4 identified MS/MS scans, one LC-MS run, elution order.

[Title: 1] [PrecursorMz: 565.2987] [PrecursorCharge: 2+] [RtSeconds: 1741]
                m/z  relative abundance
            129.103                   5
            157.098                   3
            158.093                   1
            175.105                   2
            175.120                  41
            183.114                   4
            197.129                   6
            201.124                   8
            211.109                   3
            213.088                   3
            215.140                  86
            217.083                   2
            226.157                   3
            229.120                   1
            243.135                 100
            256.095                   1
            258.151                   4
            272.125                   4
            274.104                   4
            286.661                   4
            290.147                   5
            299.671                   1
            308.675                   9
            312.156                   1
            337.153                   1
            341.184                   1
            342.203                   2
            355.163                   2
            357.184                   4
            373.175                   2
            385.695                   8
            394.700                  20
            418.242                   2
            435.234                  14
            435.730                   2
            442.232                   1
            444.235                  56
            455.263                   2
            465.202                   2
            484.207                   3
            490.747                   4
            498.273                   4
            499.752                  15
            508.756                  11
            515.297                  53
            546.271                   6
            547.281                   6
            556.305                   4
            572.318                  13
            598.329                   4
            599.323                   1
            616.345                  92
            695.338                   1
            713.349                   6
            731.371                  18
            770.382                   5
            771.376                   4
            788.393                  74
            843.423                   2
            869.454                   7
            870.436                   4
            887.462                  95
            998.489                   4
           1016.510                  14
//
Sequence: IEVGDTPKDR
Match confidence: high, 99%
Close rivals: none found
Modifications: none; Order taken from the database: none
Peak annotations:
- int VG-CO, 129.103
- int VG, 157.098
- y(1)-NH3, 158.093
- y(1), 175.120
- int EV-CO, 201.124
- int EV-H2O, 211.109
- a(2), 215.140
- int DT, 217.083
- int PK, 226.157
- int EV, 229.120
- b(2), 243.135
- int GDT-H2O, 256.095
- int VGD, 272.125
- int GDT, 274.104
- y(2), 290.147
- y(5)-H2O 2+, 299.671
- y(5) 2+, 308.675
- int PKD, 341.184
- b(3), 342.203
- y(6)-H2O 2+, 357.184
- int VGDT, 373.175
- y(7)-H2O 2+, 385.695
- y(7) 2+, 394.700
- y(3), 418.242
- y(8)-H2O 2+, 435.234
- int DTPK, 442.232
- y(8) 2+, 444.235
- y(4)-NH3, 498.273
- y(9)-H2O 2+, 499.752
- y(9) 2+, 508.756
- y(4), 515.297
- y(5)-H2O, 598.329
- y(5)-NH3, 599.323
- y(5), 616.345
- y(6), 731.371
- y(7)-H2O, 770.382
- y(7), 788.393
- y(8)-H2O, 869.454
- y(8)-NH3, 870.436
- y(8), 887.462
- y(9)-H2O, 998.489
- y(9), 1016.510

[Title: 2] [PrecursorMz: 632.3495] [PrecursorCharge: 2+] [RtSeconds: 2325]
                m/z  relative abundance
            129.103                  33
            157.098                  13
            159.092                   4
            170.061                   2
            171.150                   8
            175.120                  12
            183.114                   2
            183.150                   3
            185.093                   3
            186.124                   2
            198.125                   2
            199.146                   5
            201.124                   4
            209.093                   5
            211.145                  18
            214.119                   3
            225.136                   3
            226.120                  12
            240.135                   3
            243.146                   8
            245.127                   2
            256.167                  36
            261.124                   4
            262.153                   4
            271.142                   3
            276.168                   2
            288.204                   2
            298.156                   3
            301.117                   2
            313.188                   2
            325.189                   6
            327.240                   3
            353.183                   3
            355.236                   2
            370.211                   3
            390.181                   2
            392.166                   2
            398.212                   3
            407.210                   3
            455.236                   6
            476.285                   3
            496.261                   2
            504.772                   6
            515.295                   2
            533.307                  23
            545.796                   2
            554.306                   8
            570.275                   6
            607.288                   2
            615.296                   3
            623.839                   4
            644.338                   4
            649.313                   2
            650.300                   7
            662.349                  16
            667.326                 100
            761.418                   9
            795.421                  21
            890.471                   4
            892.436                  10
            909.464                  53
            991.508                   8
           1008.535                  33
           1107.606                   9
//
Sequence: [Carbamyl]-IVVNKPYMTR
Match confidence: high, 99%
Close rivals: none found
Modifications: carbamylation on the N-terminus; Order taken from the database: none
Peak annotations:
- a(1), 129.103
- b(1), 157.098
- int VV-CO, 171.150
- y(1), 175.120
- int VN-CO, 186.124
- int VV, 199.146
- int VN, 214.119
- int NK, 243.146
- b(2), 256.167
- int PY, 261.124
- y(2), 276.168
- int VVN, 313.188
- a(3), 327.240
- b(3), 355.236
- y(3)-NH3, 390.181
- int PYM, 392.166
- y(6) 2+, 398.212
- y(3), 407.210
- y(7) 2+, 455.236
- y(8)-NH3 2+, 496.261
- y(8) 2+, 504.772
- y(9)-NH3 2+, 545.796
- y(9) 2+, 554.306
- y(4), 570.275
- precursor-NH3 2+, 623.839
- y(5)-H2O, 649.313
- y(5)-NH3, 650.300
- y(5), 667.326
- y(6), 795.421
- y(7)-NH3, 892.436
- y(7), 909.464
- y(8)-NH3, 991.508
- y(8), 1008.535
- y(9), 1107.606

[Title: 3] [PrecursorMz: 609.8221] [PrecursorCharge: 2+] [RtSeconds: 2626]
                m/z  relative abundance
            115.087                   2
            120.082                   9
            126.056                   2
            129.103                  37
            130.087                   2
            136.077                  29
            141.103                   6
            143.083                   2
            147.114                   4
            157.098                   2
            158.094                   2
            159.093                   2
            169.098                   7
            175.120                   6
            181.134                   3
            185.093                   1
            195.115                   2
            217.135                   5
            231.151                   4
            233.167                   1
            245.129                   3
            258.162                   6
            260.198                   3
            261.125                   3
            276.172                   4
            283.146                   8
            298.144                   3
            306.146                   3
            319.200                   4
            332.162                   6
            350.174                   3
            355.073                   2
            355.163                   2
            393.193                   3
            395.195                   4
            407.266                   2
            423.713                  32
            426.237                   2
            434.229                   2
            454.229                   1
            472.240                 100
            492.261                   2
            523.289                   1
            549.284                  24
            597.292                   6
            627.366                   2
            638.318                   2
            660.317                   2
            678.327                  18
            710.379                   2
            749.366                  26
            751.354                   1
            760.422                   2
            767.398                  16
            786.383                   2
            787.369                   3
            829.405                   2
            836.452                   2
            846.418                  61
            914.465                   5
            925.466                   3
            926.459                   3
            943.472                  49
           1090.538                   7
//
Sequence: KFPPAEGVSMR
Match confidence: high, 99%
Close rivals: none found
Modifications: none; Order taken from the database: S9-M10
Peak annotations:
- imm. F, 120.082
- int GV-CO, 129.103
- int PA-CO, 141.103
- int GV, 157.098
- y(1)-NH3, 158.094
- int PA, 169.098
- y(1), 175.120
- int PP, 195.115
- int FP-CO, 217.135
- int FP, 245.129
- b(2)-H2O, 258.162
- b(2), 276.172
- int PAE, 298.144
- int PAEG, 355.163
- y(3), 393.193
- int PPAE, 395.195
- y(8) 2+, 423.713
- int PAEGV, 454.229
- y(9) 2+, 472.240
- y(4), 492.261
- y(5), 549.284
- y(6)-H2O, 660.317
- y(6), 678.327
- y(7), 749.366
- y(8), 846.418
- y(9)-H2O, 925.466
- y(9), 943.472
- y(10), 1090.538

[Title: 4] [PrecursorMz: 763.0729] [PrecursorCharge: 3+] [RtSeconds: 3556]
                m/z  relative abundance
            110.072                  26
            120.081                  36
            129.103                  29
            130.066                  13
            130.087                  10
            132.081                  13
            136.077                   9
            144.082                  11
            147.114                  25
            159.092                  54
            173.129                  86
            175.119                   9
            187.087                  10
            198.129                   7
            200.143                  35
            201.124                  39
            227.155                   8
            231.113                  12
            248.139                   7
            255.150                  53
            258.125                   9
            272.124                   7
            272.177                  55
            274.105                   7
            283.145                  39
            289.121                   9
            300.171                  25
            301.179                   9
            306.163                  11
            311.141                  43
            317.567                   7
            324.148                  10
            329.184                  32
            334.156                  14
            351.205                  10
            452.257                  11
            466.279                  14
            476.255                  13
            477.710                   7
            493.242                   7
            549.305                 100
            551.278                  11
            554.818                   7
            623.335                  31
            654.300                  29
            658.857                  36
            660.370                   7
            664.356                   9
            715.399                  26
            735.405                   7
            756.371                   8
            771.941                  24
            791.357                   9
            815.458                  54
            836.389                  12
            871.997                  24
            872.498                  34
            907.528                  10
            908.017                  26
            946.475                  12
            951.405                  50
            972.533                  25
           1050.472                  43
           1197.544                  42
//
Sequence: ASDAEALSLLAHNPFAGRPPPR
Match confidence: fairly high, 90%
Close rivals: none found
Modifications: none; Order taken from the database: A1-D3, A4-E5, H12-R18
Peak annotations:
- imm. H, 110.072
- imm. F, 120.081
- y(1), 175.119
- y(2)-NH3, 255.150
- int AEA, 272.124
- y(2), 272.177
- b(3), 274.105
- y(4), 466.279
- y(11) 2+, 623.335
- y(12) 2+, 658.857
- y(13) 2+, 715.399
- y(14) 2+, 771.941
- y(15) 2+, 815.458
- y(16) 2+, 871.997
- y(16) 2+ M+1, 872.498
- y(17) 2+, 907.528

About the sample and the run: Species: Homo sapiens. Fragmentation technique: HCD.